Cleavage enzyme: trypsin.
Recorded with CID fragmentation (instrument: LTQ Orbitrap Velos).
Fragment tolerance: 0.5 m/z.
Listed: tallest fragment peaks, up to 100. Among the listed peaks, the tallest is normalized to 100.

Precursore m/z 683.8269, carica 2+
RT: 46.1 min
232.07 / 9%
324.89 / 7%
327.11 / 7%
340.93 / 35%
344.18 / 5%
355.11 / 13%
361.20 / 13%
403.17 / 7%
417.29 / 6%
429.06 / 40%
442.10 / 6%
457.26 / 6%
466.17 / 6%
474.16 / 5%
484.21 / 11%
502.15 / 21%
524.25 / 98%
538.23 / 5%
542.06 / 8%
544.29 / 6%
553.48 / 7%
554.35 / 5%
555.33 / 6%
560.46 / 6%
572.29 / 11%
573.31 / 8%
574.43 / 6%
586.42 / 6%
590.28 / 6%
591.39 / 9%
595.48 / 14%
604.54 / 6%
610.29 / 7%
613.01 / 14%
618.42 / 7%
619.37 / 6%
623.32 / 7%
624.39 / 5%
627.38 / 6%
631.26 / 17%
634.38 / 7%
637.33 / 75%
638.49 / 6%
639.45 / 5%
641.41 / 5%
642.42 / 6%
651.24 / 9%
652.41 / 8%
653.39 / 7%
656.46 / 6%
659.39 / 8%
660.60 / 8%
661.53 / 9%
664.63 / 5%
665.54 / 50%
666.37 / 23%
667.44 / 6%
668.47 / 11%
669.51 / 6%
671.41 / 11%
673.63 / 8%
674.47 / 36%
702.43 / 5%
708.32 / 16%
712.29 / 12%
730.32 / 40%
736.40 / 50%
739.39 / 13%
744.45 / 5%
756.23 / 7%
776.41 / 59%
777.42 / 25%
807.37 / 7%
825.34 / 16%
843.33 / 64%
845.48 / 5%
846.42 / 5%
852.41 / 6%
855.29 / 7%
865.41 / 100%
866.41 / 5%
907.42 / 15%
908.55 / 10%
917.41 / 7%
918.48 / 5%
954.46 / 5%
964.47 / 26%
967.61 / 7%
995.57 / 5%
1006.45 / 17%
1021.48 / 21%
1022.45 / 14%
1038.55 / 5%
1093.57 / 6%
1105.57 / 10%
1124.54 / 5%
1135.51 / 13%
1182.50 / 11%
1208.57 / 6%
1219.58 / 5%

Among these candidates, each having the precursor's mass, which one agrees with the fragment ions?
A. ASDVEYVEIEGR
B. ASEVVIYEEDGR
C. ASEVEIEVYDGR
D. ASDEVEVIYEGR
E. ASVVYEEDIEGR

Candidate D: ASDEVEVIYEGR. A count of matched b and y ions gives 12 for A, 4 for B, 4 for C, 17 for D and 8 for E.

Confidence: 99%
Explained peaks:
232.07	y(2)
344.18	y(3)-17
361.20	y(3)
403.17	b(4)
484.21	b(5)-18
502.15	b(5)
524.25	y(4)
631.26	b(6)
637.33	y(5)
638.49	y(5) isotope
674.47	prec-18^2
712.29	b(7)-18
730.32	b(7)
736.40	y(6)
825.34	b(8)-18
843.33	b(8)
865.41	y(7)
866.41	y(7) isotope
964.47	y(8)
1006.45	b(9)
1093.57	y(9)
1135.51	b(10)
1208.57	y(10)